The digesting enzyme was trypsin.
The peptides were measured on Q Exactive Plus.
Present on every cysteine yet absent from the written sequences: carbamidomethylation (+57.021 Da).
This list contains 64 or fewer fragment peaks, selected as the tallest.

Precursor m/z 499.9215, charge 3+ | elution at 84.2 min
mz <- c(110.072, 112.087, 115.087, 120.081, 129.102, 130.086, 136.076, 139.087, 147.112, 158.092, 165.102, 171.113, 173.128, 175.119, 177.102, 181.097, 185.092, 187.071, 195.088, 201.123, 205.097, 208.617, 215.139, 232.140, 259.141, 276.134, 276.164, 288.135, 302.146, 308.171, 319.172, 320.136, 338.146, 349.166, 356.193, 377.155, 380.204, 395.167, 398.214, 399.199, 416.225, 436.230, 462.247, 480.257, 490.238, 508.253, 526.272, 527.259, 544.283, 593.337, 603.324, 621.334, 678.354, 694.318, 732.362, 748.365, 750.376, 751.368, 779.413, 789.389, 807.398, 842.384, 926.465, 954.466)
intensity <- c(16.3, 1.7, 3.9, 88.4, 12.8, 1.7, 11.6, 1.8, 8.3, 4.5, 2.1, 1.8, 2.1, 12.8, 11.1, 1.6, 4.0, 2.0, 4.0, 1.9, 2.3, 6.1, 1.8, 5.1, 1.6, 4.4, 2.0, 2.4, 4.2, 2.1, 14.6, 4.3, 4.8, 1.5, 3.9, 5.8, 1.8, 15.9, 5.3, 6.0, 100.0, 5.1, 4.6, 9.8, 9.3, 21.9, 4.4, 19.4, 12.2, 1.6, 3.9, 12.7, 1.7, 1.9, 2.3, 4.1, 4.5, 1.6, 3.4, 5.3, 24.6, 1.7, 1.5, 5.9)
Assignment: EAHGILEGFQPSGR
Assignment confidence: firm, 99%
Could also be: none close
Modifications: none
Formula: C65H100N20O21
Calculated monoisotopic mass: 1496.7372 Da
Precursor mass error: +3.7 ppm
Share of listed intensity explained: 84%
Cleavages seen: 11 of 13
Assigned peaks:
m/z 110.072: immonium H
m/z 112.087: immonium R-NH3
m/z 120.081: immonium F
m/z 158.092: y(1)-NH3
m/z 171.113: internal GI
m/z 175.119: y(1)
m/z 177.102: internal GF-CO
m/z 185.092: internal PS
m/z 187.071: internal EG
m/z 195.088: internal HG
m/z 205.097: internal GF
m/z 208.617: y(4) 2+
m/z 232.140: y(2)
m/z 276.134: internal FQ
m/z 302.146: y(3)-NH3
m/z 308.171: internal HGI
m/z 319.172: y(3)
m/z 320.136: b(3)-H2O
m/z 338.146: b(3)
m/z 377.155: b(4)-H2O
m/z 395.167: b(4)
m/z 398.214: y(4)-H2O
m/z 399.199: y(4)-NH3
m/z 416.225: y(4)
m/z 480.257: a(5)
m/z 490.238: b(5)-H2O
m/z 508.253: b(5)
m/z 526.272: y(5)-H2O
m/z 527.259: y(5)-NH3
m/z 544.283: y(5)
m/z 593.337: a(6)
m/z 603.324: b(6)-H2O
m/z 621.334: b(6)
m/z 732.362: b(7)-H2O
m/z 750.376: b(7)
m/z 789.389: b(8)-H2O
m/z 807.398: b(8)
m/z 926.465: a(9)
m/z 954.466: b(9)